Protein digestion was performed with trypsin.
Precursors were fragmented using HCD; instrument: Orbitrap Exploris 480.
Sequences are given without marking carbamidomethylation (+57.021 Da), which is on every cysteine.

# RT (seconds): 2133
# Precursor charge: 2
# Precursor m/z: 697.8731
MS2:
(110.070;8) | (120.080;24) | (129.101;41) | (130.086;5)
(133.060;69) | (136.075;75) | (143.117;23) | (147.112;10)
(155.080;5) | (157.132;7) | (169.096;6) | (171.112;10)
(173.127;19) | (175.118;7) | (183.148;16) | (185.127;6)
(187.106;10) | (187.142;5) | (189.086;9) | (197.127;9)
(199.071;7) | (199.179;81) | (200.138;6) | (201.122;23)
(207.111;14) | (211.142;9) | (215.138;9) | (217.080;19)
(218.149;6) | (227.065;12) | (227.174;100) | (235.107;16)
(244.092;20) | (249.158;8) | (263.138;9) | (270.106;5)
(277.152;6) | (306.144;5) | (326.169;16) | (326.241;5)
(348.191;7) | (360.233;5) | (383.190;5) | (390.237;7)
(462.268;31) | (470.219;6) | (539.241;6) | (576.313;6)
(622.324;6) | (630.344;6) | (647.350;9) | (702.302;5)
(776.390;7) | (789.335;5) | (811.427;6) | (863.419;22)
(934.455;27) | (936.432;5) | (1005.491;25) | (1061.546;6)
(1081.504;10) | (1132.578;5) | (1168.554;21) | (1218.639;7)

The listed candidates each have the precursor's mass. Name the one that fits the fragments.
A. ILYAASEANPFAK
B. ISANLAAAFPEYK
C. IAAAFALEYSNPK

Option A: ILYAASEANPFAK.

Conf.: 0.99
Assigned peaks:
y1: 147.11
y2: 218.15
y4: 462.27
y5: 576.31
y6: 647.35
y7: 776.39
y8: 863.42
y9: 934.46
y10: 1005.49
y11: 1168.55
b2: 227.17
b3: 390.24
y1-H2O: 129.10
y1-NH3: 130.09
y2-H2O: 200.14
y2-NH3: 201.12
y3-NH3: 348.19
a2: 199.18
internal SE-CO: 189.09
internal SE-H2O: 199.07
internal YA-CO: 207.11
internal SE: 217.08
internal YA: 235.11
internal LY-CO: 249.16
internal LY: 277.15
internal YAA: 306.14
immonium F: 120.08
immonium Y: 136.08